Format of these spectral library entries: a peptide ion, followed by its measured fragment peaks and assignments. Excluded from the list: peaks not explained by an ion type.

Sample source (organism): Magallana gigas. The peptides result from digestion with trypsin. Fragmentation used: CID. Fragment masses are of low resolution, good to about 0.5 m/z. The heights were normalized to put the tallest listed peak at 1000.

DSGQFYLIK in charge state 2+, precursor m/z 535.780
(175.15,43)[a2] (203.09,65)[b2] (260.21,101)[y2] (370.18,43)[b4-18] (373.28,104)[y3] (388.14,95)[b4] (435.04,1000)[y7^2+] (517.19,102)[b5-18]
(518.20,282)[b5-17] (680.36,50)[b6-18] (683.45,294)[y5] (698.29,65)[b6] (793.27,51)[b7-18] (811.47,145)[y6] (868.49,372)[y7] (869.63,54)[y7 isotope]
(906.37,202)[b8-18] (924.36,309)[b8]
Posterior probability: 99%